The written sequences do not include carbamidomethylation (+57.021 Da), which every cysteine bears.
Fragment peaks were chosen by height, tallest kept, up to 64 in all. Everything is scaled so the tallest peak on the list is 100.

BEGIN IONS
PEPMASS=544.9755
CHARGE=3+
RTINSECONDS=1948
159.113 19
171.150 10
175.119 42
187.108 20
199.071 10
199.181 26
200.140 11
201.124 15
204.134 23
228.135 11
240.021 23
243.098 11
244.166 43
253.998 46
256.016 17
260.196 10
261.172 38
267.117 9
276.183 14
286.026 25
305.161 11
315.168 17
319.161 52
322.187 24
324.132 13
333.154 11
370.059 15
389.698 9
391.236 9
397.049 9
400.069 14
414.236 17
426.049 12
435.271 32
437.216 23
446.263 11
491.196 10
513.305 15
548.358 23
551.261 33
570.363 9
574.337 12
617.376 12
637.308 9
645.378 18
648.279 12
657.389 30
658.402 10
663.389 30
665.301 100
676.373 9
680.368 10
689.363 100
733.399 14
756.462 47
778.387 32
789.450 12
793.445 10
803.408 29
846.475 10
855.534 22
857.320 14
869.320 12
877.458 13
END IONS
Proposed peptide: HADLNNLVVSINVPK (99%)
Modified residues: none
Elemental formula: C72H121N21O22
Monoisotopic mass: 1631.8995 Da
Explained intensity: 32%
Cleavages seen: 9 of 14
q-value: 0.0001
Order not shown by the fragments: H1-D3, I11-V13, P14-K15
Fragment annotation: y2+ at 244.17; y5+ at 570.36; y6+ at 657.39; y7+ at 756.46; y8+ at 855.53; b3+ at 324.13; b4+ at 437.22; b5+ at 551.26; b6+ at 665.30; b6++ at 333.15; b7+ at 778.39; b7++ at 389.70; b8+ at 877.46; b6-NH3+ at 648.28; a6+ at 637.31; internal-SIN at 315.17; internal-VSIN at 414.24

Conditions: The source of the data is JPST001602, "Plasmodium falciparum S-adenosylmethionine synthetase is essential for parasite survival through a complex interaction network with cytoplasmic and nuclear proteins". Experimental condition: organism: Plasmodium falciparum; strain: NF54; extract: streptavidin pull-down of biotinylated proteins; method: nanoLC-MS/MS Orbitrap Exploris 480 DDA positive mode. Digest: trypsin. Fragmentation mode: HCD.